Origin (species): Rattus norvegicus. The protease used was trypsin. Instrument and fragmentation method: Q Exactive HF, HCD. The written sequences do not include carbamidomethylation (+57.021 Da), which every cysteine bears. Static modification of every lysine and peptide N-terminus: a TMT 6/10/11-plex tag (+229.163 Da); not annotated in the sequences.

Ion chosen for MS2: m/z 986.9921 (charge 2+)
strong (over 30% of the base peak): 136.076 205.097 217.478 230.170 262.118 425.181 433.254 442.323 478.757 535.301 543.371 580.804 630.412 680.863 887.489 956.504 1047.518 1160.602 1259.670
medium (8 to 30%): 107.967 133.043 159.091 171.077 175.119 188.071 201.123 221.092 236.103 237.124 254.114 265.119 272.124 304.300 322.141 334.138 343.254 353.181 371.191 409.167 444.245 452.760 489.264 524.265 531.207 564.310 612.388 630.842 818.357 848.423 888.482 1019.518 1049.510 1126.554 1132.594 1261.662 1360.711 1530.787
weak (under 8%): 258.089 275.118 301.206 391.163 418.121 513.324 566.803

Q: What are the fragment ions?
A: 133.043 imm(C(cam)); 136.076 imm(Y); 159.091 imm(W); 201.123 int(VT); 205.097 y1+; 221.092 int(YG); 230.170 whole tag; 237.124 int(TY-CO); 258.089 int(PC); 262.118 y2+; 265.119 int(TY); 322.141 int(TYG); 343.254 b1+; 418.121 int(PCC); 425.181 y3+; 442.323 b2+; 531.207 int(PCCI); 543.371 b3+; 612.388 b4-H2O+; 887.489 b6+; 1019.518 a7+; 1047.518 b7+; 1160.602 b8+; 1259.670 b9+; 1360.711 b10+; 1530.787 b12-H2O+

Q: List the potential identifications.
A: LVTSPCCIVTSTYGW (99%)

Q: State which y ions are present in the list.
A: y1, y2 and y3.

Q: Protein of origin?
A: Heat shock protein HSP 90-alpha (Hsp90aa1, P82995), residues 593 to 607; it is shared, with other genes numbering 1.

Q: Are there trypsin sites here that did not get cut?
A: No site was missed.

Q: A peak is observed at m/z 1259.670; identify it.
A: m/z 1259.670 is due to b9+, that is, the first 9 residues (LVTSPCCIV), charge 1+.